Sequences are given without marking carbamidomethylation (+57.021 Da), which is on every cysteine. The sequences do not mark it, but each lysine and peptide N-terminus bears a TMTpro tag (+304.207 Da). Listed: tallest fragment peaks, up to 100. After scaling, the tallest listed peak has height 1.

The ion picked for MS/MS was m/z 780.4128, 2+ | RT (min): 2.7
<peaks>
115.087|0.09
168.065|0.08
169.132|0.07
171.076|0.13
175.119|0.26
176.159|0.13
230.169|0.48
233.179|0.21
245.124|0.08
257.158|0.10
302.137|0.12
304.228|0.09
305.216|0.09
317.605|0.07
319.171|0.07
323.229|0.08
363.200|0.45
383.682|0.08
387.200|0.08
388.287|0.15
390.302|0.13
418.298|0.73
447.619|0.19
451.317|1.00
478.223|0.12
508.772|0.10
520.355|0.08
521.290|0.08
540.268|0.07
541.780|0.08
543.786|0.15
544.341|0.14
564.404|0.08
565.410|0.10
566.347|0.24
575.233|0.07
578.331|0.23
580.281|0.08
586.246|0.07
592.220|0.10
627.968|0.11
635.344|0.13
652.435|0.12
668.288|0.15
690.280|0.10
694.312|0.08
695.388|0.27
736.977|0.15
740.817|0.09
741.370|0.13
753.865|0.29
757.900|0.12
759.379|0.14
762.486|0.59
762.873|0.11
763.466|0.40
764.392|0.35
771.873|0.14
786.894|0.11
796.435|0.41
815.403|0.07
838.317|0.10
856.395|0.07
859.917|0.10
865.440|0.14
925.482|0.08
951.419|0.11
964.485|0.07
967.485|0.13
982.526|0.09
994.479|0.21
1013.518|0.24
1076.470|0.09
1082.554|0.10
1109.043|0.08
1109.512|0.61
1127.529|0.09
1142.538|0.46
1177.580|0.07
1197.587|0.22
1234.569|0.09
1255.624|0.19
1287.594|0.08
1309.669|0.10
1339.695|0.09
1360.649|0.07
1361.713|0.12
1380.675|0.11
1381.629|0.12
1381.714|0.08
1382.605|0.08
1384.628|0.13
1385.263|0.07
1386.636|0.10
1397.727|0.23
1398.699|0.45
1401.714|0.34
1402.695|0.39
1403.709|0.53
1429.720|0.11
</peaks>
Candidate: LCGETEDK
Assignment confidence: 0.99
Mods: only the fixed ones
Theoretical neutral mass: 1558.8158 Da
Precursor mass error: -3.0 ppm
Intensity explained: 30%
Bond coverage: 7 of 7
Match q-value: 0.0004
Species: Homo sapiens
Measured neutral mass: 1558.811 Da
Marked peaks:
  451.317 y1
  566.347 y2
  695.388 y3
  796.435 y4
  925.482 y5
  1142.538 y7
  418.298 b1
  578.331 b2
  635.344 b3
  764.392 b4
  865.440 b5
  994.479 b6
  1109.512 b7
  964.485 y6-H2O
  390.302 a1
  305.216 intact tag

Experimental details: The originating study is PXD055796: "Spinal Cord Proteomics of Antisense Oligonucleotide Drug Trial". Organism of origin: Homo sapiens. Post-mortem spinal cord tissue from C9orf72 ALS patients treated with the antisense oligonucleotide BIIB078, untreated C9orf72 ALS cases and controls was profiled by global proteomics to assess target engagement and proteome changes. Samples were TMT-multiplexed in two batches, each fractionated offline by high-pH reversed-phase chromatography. The sample: run type: fraction series; material: spinal cord tissue; extract: high-pH reversed-phase peptide fraction; fraction: 58. The peptides result from digestion with trypsin. How were the spectra acquired? On Orbitrap Astral, using HCD.